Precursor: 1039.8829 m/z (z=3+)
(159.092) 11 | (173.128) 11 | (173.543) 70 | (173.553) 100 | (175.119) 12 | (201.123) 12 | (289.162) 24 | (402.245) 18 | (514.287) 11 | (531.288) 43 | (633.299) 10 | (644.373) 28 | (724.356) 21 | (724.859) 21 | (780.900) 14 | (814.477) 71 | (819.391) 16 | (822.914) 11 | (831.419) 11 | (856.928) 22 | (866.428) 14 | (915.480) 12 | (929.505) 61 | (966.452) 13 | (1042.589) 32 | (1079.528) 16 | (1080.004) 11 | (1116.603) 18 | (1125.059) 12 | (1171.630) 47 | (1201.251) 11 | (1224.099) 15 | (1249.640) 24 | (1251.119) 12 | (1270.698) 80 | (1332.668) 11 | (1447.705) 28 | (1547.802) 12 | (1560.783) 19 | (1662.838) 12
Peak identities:
- y11, 1270.698
- y7, 814.477
- y8, 929.505
- y10, 1171.630
- y4, 531.288
- y9, 1042.589
- y5, 644.373
- b13, 1447.705
- y2, 289.162
- b13++ 13C, 724.859
- b13++, 724.356
- b14, 1560.783
- b10, 1116.603
- y3, 402.245
- b16-NH3++, 866.428
- b14++, 780.900
- y1, 175.119
- b2, 201.123
- a2, 173.128
- b12, 1332.668
- b15-NH3++, 822.914
- b15++, 831.419
- b5, 514.287
Leading candidate: SLELAIGRFESEDLTSVVELDGLLEINR, almost certain, 99%
Mods: none
Molecular formula: C136H225N35O48
Monoisotopic mass: 3116.6241 Da
Bond coverage: 17 of 27
Protein: Cytoplasmic FMR1-interacting protein 1 (Cyfip1, Q7TMB8)
Protein positions: 779-806

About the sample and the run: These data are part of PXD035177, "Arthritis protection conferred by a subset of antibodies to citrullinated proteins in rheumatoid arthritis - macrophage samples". Derived from Mus musculus. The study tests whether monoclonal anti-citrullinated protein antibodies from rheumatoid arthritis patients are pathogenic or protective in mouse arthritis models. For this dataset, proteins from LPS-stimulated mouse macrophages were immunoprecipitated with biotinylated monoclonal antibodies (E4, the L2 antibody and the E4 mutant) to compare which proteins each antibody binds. Recorded for this sample: material: macrophage protein extract; treatment: LPS stimulation overnight; dose: 500 ng/ml LPS; extract: immunoprecipitation with biotinylated monoclonal antibody. The protease here was trypsin. Instrument: Orbitrap Fusion Lumos; fragmentation: HCD.